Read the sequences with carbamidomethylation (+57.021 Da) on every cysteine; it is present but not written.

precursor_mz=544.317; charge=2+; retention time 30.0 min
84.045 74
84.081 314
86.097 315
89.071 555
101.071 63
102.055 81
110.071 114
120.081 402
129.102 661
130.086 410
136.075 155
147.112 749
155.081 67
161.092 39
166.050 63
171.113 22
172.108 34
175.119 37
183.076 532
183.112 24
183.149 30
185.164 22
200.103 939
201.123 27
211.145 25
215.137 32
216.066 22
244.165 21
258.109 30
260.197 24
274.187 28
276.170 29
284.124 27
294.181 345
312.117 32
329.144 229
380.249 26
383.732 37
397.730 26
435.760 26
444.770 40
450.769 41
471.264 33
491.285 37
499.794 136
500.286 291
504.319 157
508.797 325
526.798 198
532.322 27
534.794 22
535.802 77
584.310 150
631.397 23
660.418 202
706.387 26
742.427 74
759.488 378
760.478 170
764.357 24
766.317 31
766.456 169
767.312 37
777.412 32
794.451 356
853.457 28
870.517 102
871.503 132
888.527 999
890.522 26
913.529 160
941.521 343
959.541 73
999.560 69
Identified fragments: y1 = 147.112, y2 = 294.181, y4 = 504.319, y5 = 660.418, y6 = 759.488, y6 2+ = 380.249, y7 = 888.527, y7 2+ = 444.770, y8 2+ = 508.797, b2 = 200.103, b3 = 329.144, b5 = 584.310, b7 = 794.451, b7 2+ = 397.730, b8 = 941.521, b8 2+ = 471.264, y1-H2O = 129.102, y1-NH3 = 130.086, y2-H2O = 276.170, y7-H2O = 870.517, y7-NH3 = 871.503, y7-H2O 2+ = 435.760, y8-NH3 = 999.560, y8-H2O 2+ = 499.794, y8-NH3 2+ = 500.286, b2-NH3 = 183.076, b3-NH3 = 312.117, a2 = 172.108, a7 = 766.456, a8 = 913.529, p-NH3 2+ = 535.802, int(PL-CO) = 183.149, int(PL) = 211.145, int(QE) = 258.109, E-H2O immonium = 84.045, K-NH3 immonium = 84.081, L/I immonium = 86.097, Q immonium = 101.071, E immonium = 102.055, F immonium = 120.081
Likeliest peptide: AQEVRPLFK (confident)
Modified residues: none; Elemental formula: C50H82N14O13; Intensity explained: 81%; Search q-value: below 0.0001; Species: Nasonia vitripennis; Precursor neutral mass: 1086.619 Da; Order taken from the database: P6-L7

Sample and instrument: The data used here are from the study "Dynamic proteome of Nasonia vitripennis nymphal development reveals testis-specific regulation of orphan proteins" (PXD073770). Sample species: Nasonia vitripennis. Protease for the digest: trypsin. MS used: Q Exactive HF.